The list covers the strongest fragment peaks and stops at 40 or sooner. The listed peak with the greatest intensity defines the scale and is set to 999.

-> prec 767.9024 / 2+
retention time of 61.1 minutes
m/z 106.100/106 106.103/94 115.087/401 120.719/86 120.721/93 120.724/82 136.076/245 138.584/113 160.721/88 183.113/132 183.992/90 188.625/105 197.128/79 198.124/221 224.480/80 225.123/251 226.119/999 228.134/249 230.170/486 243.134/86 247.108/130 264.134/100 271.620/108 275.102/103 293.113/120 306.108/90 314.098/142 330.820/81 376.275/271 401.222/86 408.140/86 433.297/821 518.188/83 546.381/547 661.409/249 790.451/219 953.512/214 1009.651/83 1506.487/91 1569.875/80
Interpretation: [Acetyl]-SLNPQYEDIGK[TMT6plex], near certain, 99%
Elemental formula: C65[13C]4H108N15[15N]O23 | Error: +1.6 ppm | Share of listed intensity explained: 45% | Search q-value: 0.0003 | Neutral mass: 1533.790 Da
Fragment assignments:
  136.076 imm. Y
  225.123 b2-18
  230.170 cleaved tag
  243.134 b2
  376.275 y1
  408.140 int(YED)
  433.297 y2
  546.381 y3
  661.409 y4
  790.451 y5
  953.512 y6

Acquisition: Species: Drosophila melanogaster. Experimental condition: material: whole embryos; time: 3-5 h after egg laying (post-MZT); extract: iPOND streptavidin pull-down of EdU-labelled nascent chromatin; multiplexed conditions: EdU pulse and thymidine chase replicates. Protease: trypsin. Fragmentation was carried out by HCD.